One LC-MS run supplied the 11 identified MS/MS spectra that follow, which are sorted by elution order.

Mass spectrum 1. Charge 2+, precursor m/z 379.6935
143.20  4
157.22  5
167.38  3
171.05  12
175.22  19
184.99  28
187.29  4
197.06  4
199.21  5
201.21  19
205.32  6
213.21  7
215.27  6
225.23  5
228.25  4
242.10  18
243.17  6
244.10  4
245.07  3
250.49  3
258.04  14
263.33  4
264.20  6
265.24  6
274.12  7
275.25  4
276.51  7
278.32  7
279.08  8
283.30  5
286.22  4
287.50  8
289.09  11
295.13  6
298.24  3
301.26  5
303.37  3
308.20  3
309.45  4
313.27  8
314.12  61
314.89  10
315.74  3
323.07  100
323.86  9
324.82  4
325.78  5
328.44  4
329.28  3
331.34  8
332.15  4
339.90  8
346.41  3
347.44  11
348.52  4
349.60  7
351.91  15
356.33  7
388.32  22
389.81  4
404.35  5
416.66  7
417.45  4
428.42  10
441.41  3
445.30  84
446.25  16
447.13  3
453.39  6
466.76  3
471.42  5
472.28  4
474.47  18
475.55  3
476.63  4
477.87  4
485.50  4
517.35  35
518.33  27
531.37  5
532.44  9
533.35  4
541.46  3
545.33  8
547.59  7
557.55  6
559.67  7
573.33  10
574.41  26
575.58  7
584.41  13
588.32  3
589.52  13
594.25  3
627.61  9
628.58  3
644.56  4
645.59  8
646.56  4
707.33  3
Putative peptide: [+42.0106]-AAEGGGVR [confident, 99%]
Precursor mass error: +0.8 ppm | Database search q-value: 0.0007
Marked peaks: [(175.22, "y_1"), (286.22, "a_3"), (313.27, "y_3-H2O"), (314.12, "b_3"), (323.07, "y_7++"), (331.34, "y_3"), (388.32, "y_4"), (445.30, "y_5"), (446.25, "y_5 13C"), (574.41, "y_6"), (575.58, "y_6 13C"), (584.41, "b_7")]

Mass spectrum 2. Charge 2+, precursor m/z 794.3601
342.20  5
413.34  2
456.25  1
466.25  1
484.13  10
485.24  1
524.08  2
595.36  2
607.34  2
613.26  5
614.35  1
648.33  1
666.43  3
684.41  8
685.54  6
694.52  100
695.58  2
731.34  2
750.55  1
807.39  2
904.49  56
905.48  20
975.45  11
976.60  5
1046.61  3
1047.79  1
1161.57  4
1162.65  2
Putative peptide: AEPEDAAPAEETTTR [confident, 99%]
Precursor mass error: -0.2 ppm | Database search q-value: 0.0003
Marked peaks: [(595.36, "b_6-H2O"), (607.34, "y_5"), (613.26, "b_6"), (614.35, "b_6 13C"), (666.43, "b_7-H2O"), (684.41, "b_7"), (694.52, "y_13++"), (904.49, "y_8"), (905.48, "y_8 13C"), (975.45, "y_9"), (976.60, "y_9 13C"), (1046.61, "y_10"), (1047.79, "y_10 13C"), (1161.57, "y_11"), (1162.65, "y_11 13C")]

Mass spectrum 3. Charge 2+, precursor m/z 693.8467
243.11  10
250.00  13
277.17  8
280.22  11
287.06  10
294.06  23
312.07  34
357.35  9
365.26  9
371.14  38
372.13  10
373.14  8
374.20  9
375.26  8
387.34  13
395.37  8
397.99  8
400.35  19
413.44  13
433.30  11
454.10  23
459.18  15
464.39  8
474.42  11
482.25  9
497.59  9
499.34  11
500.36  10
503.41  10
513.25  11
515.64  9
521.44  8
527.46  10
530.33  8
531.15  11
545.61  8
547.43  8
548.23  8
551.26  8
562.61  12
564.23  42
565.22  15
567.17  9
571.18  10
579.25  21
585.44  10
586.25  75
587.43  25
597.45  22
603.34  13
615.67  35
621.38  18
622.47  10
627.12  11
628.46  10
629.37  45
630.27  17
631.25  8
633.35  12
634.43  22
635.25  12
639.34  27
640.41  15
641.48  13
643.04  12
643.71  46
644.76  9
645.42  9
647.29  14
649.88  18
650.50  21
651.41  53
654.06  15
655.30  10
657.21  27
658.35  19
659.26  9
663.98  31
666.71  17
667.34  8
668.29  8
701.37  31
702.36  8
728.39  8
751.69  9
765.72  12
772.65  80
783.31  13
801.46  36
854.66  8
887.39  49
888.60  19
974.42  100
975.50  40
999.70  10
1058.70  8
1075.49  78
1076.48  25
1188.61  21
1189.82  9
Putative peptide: TPLTSDADSQPVR [confident, 99%]
Precursor mass error: +0.1 ppm | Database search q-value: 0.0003
Marked peaks: [(294.06, "b_3-H2O"), (312.07, "b_3"), (371.14, "y_3"), (372.13, "y_3 13C"), (395.37, "b_4-H2O"), (482.25, "b_5-H2O or y_4-NH3"), (499.34, "y_4"), (586.25, "y_5"), (587.43, "y_5 13C"), (643.71, "y_12++"), (668.29, "b_7-H2O"), (701.37, "y_6"), (702.36, "y_6 13C"), (772.65, "y_7"), (783.31, "b_8-H2O"), (801.46, "b_8"), (887.39, "y_8"), (974.42, "y_9"), (975.50, "y_9 13C"), (1075.49, "y_10"), (1076.48, "y_10 13C"), (1188.61, "y_11")]

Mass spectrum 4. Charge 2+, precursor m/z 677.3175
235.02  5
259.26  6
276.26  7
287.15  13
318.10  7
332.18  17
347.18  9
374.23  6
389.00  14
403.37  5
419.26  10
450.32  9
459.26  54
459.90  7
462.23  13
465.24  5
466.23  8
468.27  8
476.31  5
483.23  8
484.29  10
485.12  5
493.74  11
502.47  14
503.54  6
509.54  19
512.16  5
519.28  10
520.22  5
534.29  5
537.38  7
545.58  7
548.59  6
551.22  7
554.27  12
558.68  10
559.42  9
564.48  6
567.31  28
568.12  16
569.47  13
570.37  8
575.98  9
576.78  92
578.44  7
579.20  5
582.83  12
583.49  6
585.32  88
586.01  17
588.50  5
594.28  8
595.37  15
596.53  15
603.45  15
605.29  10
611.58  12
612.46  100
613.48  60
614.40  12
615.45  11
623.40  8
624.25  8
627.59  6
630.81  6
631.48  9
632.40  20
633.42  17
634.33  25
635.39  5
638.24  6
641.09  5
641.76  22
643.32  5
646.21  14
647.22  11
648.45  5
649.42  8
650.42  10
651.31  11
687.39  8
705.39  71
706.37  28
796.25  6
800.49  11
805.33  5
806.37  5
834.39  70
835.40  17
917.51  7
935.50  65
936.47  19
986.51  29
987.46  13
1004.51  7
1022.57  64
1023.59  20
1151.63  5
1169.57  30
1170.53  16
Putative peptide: IAFSTEENDATR [confident, 99%]
Precursor mass error: -0.3 ppm | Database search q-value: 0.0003
Marked peaks: [(259.26, "y_2-NH3"), (276.26, "y_2"), (332.18, "b_3"), (347.18, "y_3"), (419.26, "b_4"), (459.26, "y_8-H2O++"), (462.23, "y_4"), (468.27, "y_8++"), (585.32, "y_10++"), (649.42, "b_6"), (687.39, "y_6-H2O"), (705.39, "y_6"), (706.37, "y_6 13C"), (834.39, "y_7"), (835.40, "y_7 13C"), (917.51, "y_8-H2O"), (935.50, "y_8"), (936.47, "y_8 13C"), (1004.51, "y_9-H2O"), (1022.57, "y_9"), (1023.59, "y_9 13C"), (1169.57, "y_10"), (1170.53, "y_10 13C")]

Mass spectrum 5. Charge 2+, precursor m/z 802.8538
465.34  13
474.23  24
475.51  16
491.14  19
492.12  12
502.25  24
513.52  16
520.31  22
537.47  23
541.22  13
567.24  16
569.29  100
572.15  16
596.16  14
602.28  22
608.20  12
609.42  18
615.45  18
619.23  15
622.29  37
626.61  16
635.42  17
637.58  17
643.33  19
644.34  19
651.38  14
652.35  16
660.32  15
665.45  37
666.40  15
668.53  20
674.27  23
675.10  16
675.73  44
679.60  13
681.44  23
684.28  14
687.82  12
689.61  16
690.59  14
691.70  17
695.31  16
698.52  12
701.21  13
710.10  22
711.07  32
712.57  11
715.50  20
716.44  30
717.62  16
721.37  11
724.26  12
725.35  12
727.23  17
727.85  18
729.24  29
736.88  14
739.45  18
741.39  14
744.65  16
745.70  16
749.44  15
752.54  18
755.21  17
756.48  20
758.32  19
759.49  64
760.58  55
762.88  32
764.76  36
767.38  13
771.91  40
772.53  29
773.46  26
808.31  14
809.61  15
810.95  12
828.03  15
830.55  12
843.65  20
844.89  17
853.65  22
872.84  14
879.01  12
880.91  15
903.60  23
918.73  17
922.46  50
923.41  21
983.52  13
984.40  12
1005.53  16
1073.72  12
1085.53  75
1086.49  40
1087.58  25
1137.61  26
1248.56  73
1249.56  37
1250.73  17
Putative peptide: GTVVYYDGQMNDSR [confident, 99%]
Precursor mass error: -0.4 ppm | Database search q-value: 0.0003
Marked peaks: [(491.14, "y_4"), (502.25, "b_5-H2O"), (520.31, "b_5"), (622.29, "y_5"), (665.45, "b_6-H2O or y_11-H2O++"), (922.46, "y_8"), (923.41, "y_8 13C"), (983.52, "b_9"), (1085.53, "y_9"), (1086.49, "y_9 13C"), (1248.56, "y_10"), (1249.56, "y_10 13C")]

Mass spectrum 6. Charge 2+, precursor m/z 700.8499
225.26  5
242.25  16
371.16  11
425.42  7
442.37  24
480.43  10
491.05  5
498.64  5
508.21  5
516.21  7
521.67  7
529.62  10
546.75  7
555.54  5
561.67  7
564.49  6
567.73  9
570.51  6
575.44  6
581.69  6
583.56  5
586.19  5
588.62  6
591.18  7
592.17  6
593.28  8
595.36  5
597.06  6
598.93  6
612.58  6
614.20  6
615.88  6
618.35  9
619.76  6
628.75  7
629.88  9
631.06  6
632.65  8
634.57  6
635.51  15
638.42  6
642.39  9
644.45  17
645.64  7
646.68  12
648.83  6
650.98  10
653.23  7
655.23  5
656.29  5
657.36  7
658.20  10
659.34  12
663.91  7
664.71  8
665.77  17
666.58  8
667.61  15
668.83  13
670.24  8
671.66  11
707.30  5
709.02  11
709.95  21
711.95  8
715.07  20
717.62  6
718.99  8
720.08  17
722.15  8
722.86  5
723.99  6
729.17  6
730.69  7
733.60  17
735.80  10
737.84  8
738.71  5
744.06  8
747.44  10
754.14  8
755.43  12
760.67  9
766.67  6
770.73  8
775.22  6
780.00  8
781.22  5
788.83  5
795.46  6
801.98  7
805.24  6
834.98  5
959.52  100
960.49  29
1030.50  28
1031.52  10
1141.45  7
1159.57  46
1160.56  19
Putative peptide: LQEAPDDSDGLLK [confident, 99%]
Precursor mass error: +1.5 ppm | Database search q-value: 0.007
Marked peaks: [(225.26, "b_2-NH3"), (242.25, "b_2 or y_2-H2O"), (371.16, "b_3"), (442.37, "b_4"), (480.43, "y_9++"), (644.45, "y_12++"), (747.44, "y_7"), (959.52, "y_9"), (960.49, "y_9 13C"), (1030.50, "y_10"), (1031.52, "y_10 13C"), (1159.57, "y_11"), (1160.56, "y_11 13C")]

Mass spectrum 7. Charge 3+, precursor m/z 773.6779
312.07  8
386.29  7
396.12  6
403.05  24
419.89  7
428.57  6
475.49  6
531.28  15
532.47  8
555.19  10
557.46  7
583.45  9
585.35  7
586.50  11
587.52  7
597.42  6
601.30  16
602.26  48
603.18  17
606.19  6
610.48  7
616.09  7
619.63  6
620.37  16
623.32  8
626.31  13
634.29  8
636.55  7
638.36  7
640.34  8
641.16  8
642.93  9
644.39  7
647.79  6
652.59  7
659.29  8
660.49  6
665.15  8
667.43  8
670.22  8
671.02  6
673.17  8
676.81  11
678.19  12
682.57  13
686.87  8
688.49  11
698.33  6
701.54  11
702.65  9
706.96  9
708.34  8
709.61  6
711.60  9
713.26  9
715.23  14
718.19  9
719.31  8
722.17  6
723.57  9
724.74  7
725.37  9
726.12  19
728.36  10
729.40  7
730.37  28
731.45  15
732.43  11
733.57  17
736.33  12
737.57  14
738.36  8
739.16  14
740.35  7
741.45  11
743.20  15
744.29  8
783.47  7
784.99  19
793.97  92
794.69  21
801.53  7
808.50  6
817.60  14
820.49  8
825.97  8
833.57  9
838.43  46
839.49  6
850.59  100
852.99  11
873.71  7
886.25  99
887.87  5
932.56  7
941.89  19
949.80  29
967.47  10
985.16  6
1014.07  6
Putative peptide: EYQQALGNVDAYEPDAAGDHR [confident, 99%]
Precursor mass error: -3.5 ppm | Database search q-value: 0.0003
Marked peaks: [(531.28, "b_4-H2O"), (555.19, "y_5"), (586.50, "b_11-H2O++"), (601.30, "y_11++"), (602.26, "b_5-H2O"), (603.18, "b_5-H2O 13C"), (620.37, "b_5"), (626.31, "y_6"), (741.45, "y_7 or b_13++"), (793.97, "y_15++"), (838.43, "y_8"), (839.49, "y_8 13C"), (850.59, "y_16++"), (886.25, "y_17++"), (967.47, "y_9"), (1014.07, "y_19++")]

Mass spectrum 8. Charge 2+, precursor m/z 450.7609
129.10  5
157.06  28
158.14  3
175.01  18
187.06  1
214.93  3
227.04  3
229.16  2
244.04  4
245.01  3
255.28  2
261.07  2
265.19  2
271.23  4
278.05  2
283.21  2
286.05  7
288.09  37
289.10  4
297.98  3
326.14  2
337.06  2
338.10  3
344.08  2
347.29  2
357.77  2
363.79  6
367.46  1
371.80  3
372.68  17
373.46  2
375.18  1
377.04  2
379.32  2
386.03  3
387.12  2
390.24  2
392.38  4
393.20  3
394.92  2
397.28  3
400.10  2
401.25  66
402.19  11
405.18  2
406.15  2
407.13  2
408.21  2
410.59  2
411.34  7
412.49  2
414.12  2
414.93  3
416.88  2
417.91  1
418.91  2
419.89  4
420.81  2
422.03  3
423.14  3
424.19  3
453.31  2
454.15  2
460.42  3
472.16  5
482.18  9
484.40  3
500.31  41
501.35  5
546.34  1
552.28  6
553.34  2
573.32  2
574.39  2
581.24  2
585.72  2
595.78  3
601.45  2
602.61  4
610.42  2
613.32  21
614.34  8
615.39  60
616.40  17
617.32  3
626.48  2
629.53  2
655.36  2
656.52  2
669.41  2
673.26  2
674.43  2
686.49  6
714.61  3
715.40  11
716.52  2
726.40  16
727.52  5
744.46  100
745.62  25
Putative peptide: GVEDVLLR [confident, 99%]
Precursor mass error: -0.4 ppm | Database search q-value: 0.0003
Marked peaks: [(129.10, "a_2"), (157.06, "b_2"), (175.01, "y_1"), (286.05, "b_3"), (288.09, "y_2"), (372.68, "y_6++"), (401.25, "y_3"), (402.19, "y_3 13C"), (482.18, "b_5-H2O"), (500.31, "y_4"), (501.35, "y_4 13C"), (613.32, "b_6"), (614.34, "b_6 13C"), (615.39, "y_5"), (616.40, "y_5 13C"), (726.40, "b_7"), (727.52, "b_7 13C"), (744.46, "y_6"), (745.62, "y_6 13C")]

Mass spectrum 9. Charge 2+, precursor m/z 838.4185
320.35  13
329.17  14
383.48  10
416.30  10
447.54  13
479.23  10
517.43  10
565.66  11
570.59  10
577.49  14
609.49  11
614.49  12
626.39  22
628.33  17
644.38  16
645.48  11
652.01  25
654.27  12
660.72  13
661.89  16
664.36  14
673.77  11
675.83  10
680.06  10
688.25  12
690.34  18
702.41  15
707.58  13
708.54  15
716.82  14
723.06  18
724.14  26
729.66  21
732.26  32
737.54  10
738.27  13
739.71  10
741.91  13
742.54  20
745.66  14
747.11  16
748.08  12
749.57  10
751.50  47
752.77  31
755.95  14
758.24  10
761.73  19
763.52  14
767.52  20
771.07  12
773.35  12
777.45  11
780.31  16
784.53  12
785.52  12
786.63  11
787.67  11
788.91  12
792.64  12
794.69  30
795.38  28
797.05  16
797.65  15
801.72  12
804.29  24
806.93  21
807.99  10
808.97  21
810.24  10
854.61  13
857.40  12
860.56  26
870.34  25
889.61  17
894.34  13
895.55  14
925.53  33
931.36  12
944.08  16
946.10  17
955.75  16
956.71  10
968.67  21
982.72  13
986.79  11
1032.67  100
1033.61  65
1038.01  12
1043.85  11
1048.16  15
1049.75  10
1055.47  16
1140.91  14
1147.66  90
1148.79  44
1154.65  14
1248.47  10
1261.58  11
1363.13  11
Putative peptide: SIQSLDPLASSSWER [confident, 99%]
Precursor mass error: +0.7 ppm | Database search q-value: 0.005
Marked peaks: [(329.17, "b_3"), (416.30, "b_4"), (577.49, "y_4"), (626.39, "b_6-H2O"), (644.38, "b_6"), (664.36, "y_5"), (751.50, "y_6"), (854.61, "b_8"), (925.53, "b_9"), (1032.67, "y_9"), (1033.61, "y_9 13C"), (1147.66, "y_10"), (1148.79, "y_10 13C")]

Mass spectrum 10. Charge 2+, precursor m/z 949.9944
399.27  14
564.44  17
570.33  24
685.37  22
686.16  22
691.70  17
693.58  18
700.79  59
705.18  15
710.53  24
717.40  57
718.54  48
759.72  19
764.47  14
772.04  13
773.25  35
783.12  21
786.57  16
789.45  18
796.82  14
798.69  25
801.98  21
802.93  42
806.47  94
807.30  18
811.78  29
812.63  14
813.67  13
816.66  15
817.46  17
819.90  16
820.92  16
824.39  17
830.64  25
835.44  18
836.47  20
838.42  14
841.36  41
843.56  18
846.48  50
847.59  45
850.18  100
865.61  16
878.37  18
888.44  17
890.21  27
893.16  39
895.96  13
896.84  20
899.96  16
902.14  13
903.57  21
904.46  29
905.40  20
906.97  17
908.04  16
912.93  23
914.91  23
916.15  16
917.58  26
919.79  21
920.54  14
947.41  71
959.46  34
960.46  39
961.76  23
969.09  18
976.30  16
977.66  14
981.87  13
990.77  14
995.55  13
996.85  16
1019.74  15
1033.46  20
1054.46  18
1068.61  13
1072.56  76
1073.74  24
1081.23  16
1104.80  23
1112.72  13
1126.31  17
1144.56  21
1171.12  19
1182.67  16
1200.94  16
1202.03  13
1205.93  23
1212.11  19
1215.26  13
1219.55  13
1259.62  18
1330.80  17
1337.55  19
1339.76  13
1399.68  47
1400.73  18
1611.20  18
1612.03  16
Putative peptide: LSSPDPTELLEFAGGLPR [confident, 99%]
Precursor mass error: -2.3 ppm | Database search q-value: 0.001
Marked peaks: [(570.33, "y_6"), (700.79, "y_13++"), (717.40, "y_7"), (806.47, "y_15++"), (846.48, "y_8"), (850.18, "y_16++"), (959.46, "y_9"), (1072.56, "y_10"), (1073.74, "y_10 13C"), (1182.67, "b_11"), (1399.68, "y_13")]

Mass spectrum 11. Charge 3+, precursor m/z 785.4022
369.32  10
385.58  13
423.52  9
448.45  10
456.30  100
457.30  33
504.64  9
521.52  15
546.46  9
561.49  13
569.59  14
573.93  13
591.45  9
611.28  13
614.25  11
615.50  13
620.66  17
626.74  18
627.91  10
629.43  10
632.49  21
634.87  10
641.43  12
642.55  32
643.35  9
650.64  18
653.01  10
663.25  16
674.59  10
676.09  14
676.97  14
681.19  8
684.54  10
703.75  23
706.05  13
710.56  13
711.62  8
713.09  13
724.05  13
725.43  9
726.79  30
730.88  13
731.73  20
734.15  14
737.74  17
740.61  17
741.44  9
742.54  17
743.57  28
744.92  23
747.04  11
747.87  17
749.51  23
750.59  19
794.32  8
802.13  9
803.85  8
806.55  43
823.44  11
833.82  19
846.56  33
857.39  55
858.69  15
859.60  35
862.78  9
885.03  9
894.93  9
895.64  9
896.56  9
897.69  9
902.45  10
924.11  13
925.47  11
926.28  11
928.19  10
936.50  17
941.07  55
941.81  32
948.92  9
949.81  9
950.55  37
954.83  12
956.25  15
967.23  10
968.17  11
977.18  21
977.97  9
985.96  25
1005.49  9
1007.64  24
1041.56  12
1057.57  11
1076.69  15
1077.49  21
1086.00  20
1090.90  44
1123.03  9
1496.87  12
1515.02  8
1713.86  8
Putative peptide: ALAEPVEALLDSASEDTWPAIR [confident, 99%]
Precursor mass error: +2.0 ppm | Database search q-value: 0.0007
Marked peaks: [(456.30, "y_4"), (457.30, "y_4 13C"), (642.55, "y_5"), (674.59, "y_12++"), (684.54, "b_14++"), (710.56, "b_7"), (730.88, "y_13++"), (743.57, "y_6"), (806.55, "b_16++"), (857.39, "b_17++"), (858.69, "y_7"), (941.07, "b_18-H2O++"), (985.96, "y_18++"), (1007.64, "b_10"), (1057.57, "y_9-NH3"), (1086.00, "y_20++"), (1090.90, "b_21++"), (1496.87, "b_15")]

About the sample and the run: The study's record names Triticum aestivum and [Pennisetum] glaucum subsp. monodii. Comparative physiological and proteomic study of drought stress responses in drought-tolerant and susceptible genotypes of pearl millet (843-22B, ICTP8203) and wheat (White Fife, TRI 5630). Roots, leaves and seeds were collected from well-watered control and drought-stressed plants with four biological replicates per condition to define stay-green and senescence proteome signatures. SDS/phenol protein extraction, SDS-PAGE pre-fractionation, in-gel trypsin digestion; 1 µg peptides on EASY-Spray C18 50 cm column, 90 min gradient, nESI-MS/MS on LTQ Orbitrap Elite, top-20 CID data-dependent acquisition; NSAF label-free quantification. Conditions of this sample: extract: total protein, SDS-PAGE pre-fractionated, in-gel tryptic digest. Proteins were proteolysed with trypsin. The instrument was LTQ Orbitrap Elite, and the fragmentation method was CID. Fragments were measured at unit resolution, so match them within 0.5 m/z.